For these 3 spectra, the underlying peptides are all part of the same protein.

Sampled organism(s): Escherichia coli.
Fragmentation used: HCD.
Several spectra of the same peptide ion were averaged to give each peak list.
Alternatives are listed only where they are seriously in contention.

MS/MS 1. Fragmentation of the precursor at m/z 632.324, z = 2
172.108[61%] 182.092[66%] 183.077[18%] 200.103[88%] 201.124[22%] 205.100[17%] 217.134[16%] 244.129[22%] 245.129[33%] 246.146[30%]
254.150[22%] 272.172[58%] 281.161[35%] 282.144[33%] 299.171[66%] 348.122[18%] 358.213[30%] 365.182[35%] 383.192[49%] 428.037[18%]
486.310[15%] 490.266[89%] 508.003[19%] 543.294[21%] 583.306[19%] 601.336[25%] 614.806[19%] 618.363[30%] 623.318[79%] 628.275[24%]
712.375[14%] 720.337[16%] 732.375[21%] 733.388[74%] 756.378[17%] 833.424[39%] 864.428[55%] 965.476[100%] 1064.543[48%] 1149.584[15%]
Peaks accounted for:
246.146: y2 +LN
490.266: y4 +PF
618.363: y5 +K
733.388: y6 +D
864.428: y7 +M
965.476: y8 +T
1064.543: y9 +V
200.103: b2 +QA
299.171: b3 +V
601.336: y5-NH3
182.092: b2-H2O
183.077: b2-NH3
281.161: b3-H2O
282.144: b3-NH3
383.192: b4-NH3
628.275: b6-H2O
756.378: b7-H2O
172.108: a2
623.318: precursor-H2O 2+
201.124: internal-VT
217.134: internal-PF-CO
244.129: internal-DK
245.129: internal-PF
348.122: internal-TMD
358.213: internal-PFL
486.310: internal-KPFL
Putative peptide: QAVTMDKPFLN [99%]

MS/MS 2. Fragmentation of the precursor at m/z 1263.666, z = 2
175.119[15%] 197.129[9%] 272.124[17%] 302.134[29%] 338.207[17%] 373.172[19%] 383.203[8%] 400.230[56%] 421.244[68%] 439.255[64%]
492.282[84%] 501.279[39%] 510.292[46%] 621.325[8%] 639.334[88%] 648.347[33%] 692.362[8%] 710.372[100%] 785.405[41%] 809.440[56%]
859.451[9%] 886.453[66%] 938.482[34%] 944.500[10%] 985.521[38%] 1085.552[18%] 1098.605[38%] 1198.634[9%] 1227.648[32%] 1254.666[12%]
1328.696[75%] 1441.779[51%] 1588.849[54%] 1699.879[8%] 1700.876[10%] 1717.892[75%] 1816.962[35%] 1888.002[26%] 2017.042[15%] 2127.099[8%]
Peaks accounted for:
175.119: y1 +R
400.230: y3 +PQ
501.279: y4 +T
648.347: y5 +F
785.405: y6 +H
886.453: y7 +T
985.521: y8 +V
1098.605: y9 +L
1227.648: y10 +E
1328.696: y11 +T
1441.779: y12 +L
1588.849: y13 +F
1717.892: y14 +E
859.451: y14 2+
1816.962: y15 +V
1888.002: y16 +A
944.500: y16 2+
2017.042: y17 +E
338.207: b3 +Q(pyro)IL
439.255: b4 +T
510.292: b5 +A
639.334: b6 +E
710.372: b7 +A
809.440: b8 +V
938.482: b9 +E
1085.552: b10 +F
1198.634: b11 +L
2127.099: b19
383.203: y3-NH3
1699.879: y14-H2O
1700.876: y14-NH3
421.244: b4-H2O
492.282: b5-H2O
621.325: b6-H2O
692.362: b7-H2O
197.129: a2
1254.666: precursor-H2O 2+
272.124: internal-AEA
302.134: internal-TAE
373.172: internal-TAEA
Putative peptide: Q(pyro)ILTAEAVEFLTELVTHFTPQR [99%]

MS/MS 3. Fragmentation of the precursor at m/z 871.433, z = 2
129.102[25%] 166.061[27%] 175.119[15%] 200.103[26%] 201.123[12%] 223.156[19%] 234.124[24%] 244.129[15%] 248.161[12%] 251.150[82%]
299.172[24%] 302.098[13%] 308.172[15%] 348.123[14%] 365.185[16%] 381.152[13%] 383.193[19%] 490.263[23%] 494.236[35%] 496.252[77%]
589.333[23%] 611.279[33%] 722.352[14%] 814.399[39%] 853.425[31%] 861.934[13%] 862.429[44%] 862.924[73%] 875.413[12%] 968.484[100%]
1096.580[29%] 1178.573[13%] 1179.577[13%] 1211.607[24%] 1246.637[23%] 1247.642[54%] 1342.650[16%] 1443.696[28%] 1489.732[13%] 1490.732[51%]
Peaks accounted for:
175.119: y1 +R
496.252: y4 +AYS
611.279: y5 +N(deam)
968.484: y8 +PFL
1096.580: y9 +K
1211.607: y10 +D
1342.650: y11 +M
1443.696: y12 +T
722.352: y12 2+
200.103: b2 +QA
299.172: b3 +V
383.193: b4-NH3
853.425: b8-H2O
862.429: precursor-H2O 2+
862.924: precursor-NH3 2+
201.123: internal-VT
244.129: internal-DK
348.123: internal-TMD
Putative peptide: QAVTMDKPFLN(deam)AYSR [99%]

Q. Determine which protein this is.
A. Malate synthase A (aceB, P08997).

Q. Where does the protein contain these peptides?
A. QILTAEAVEFLTELVTHFTPQR (23-44), QAVTMDKPFLN (299-309), QAVTMDKPFLNAYSR (299-313).

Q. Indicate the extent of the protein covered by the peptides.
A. covered=37; length=533 residues; coverage=7%